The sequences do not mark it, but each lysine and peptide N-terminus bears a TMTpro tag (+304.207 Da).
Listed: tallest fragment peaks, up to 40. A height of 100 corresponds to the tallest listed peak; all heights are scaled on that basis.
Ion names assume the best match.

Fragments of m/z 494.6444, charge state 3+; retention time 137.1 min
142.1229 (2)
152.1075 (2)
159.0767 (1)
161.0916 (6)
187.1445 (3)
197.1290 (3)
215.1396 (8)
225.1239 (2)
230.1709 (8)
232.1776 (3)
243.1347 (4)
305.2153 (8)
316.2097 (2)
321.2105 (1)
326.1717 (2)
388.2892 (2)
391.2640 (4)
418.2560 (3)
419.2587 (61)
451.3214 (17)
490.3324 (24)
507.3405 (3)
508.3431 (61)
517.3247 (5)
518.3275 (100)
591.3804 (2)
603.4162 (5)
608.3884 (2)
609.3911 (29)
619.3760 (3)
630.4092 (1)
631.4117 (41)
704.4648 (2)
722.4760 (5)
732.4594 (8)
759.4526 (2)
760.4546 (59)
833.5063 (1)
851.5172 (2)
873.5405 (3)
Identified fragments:
451.3214,y1
508.3431,y2
609.3911,y3
722.4760,y4
851.5172,y5
419.2587,b1
518.3275,b2
631.4117,b3
760.4546,b4
873.5405,b5
591.3804,y3-H2O
704.4648,y4-H2O
833.5063,y5-H2O
391.2640,a1
490.3324,a2
603.4162,a3
732.4594,a4
159.0767,int TG
187.1445,int LT-CO
197.1290,int LT-H2O
215.1396,int LT
225.1239,int LE-H2O
243.1347,int LE
305.2153,tag ion
Proposed peptide: NVLELTGK, firm
Mods: only the fixed ones
Elemental formula: C54[13C]14H118N12[15N]4O19
Calculated mass: 1480.9110 Da
Precursor neutral mass: 1480.911 Da

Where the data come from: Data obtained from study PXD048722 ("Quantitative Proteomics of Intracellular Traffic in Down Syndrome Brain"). Organism of origin: Mus musculus. Experimental condition: strain: Ts65Dn x B6C3F1 offspring; material: cerebral cortex synaptic fraction; extract: Triton-insoluble synaptic fraction. The digesting enzyme was trypsin. Measurements were performed with Orbitrap Fusion as the instrument.